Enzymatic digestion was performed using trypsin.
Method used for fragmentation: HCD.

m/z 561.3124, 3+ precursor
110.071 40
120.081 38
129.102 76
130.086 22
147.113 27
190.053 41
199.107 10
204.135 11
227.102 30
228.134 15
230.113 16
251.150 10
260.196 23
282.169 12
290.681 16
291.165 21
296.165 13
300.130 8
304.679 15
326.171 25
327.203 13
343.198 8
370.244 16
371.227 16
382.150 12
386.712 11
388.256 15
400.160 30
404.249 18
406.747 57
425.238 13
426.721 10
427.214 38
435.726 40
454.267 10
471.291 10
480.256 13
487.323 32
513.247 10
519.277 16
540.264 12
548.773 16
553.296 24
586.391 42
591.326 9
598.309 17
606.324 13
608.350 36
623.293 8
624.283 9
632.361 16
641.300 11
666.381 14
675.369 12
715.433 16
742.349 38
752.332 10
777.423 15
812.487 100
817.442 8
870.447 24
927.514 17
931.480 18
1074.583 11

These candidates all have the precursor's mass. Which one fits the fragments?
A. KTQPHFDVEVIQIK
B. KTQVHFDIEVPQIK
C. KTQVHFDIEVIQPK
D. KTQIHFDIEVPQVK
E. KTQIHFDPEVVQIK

Answer E: KTQIHFDPEVVQIK. Matches among the b and y ions: 5 for A, 4 for B, 2 for C, 12 for D and 19 for E.

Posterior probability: 99%
Peak identities: 110.071: immonium H; 120.081: immonium F; 129.102: y(1)-H2O; 130.086: y(1)-NH3; 147.113: y(1); 199.107: internal PE-CO; 227.102: internal PE; 228.134: internal VQ; 230.113: internal TQ; 251.150: internal IH; 260.196: y(2); 296.165: b(5)-NH3++; 304.679: b(5)++; 326.171: internal PEV; 327.203: internal VVQ; 343.198: internal TQI; 370.244: y(3)-H2O; 371.227: y(3)-NH3; 388.256: y(3); 400.160: internal HFD; 406.747: y(7)++; 425.238: internal PEVV; 426.721: b(7)-H2O++; 427.214: b(7)-NH3++; 435.726: b(7)++; 454.267: b(4)-NH3; 471.291: b(4); 480.256: internal TQIH; 487.323: y(4); 513.247: internal IHFD; 540.264: b(9)-NH3++; 548.773: b(9)++; 553.296: internal PEVVQ; 586.391: y(5); 591.326: b(5)-NH3; 598.309: b(10)++; 606.324: y(10)++; 608.350: b(5); 666.381: internal PEVVQI; 715.433: y(6); 777.423: y(13)++; 812.487: y(7); 870.447: b(7); 927.514: y(8); 1074.583: y(9)